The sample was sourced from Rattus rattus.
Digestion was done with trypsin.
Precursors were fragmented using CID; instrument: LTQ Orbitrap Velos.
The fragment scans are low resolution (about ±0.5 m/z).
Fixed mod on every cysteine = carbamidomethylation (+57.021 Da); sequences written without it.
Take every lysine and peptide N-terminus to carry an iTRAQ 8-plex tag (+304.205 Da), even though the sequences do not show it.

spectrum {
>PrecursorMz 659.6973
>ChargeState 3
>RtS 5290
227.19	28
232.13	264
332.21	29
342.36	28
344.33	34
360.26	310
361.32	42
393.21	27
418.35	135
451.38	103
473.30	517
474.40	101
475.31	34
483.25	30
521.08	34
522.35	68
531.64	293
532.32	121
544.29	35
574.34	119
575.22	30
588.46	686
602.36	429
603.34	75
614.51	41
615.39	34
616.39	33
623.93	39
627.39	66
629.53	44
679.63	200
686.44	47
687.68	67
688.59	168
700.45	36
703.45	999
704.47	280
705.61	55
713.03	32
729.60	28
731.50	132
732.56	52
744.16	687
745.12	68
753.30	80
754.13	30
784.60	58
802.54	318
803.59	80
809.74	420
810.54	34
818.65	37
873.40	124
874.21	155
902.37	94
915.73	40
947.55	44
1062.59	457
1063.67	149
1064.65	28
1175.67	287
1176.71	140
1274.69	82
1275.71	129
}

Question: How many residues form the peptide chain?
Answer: 15 residues.

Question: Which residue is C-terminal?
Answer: The residue is arginine (R).

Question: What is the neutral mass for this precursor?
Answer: Take the m/z, subtract 1.00728, multiply what remains by 3, and you get 1976.070 Da.

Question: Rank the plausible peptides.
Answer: LLAESEDLVTELQGR
P(correct): 99%

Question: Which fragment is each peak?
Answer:
* 232.13 = y2
* 360.26 = y3
* 361.32 = y3 isotope
* 418.35 = b1
* 473.30 = y4
* 474.40 = y4 isotope
* 588.46 = b8 2+
* 602.36 = y5
* 603.34 = y5 isotope
* 623.93 = y11 2+
* 679.63 = b10-H2O 2+ or y12-H2O 2+
* 686.44 = y6-NH3
* 688.59 = b10 2+ or y12 2+
* 703.45 = y6
* 704.47 = y6 isotope
* 731.50 = b4
* 732.56 = b4 isotope
* 744.16 = b11-H2O 2+
* 753.30 = b11 2+
* 802.54 = y7
* 803.59 = y7 isotope
* 809.74 = b12 2+
* 818.65 = b5
* 873.40 = b13 2+
* 902.37 = b14 2+
* 947.55 = b6
* 1062.59 = b7
* 1063.67 = b7 isotope
* 1175.67 = b8
* 1176.71 = b8 isotope
* 1274.69 = b9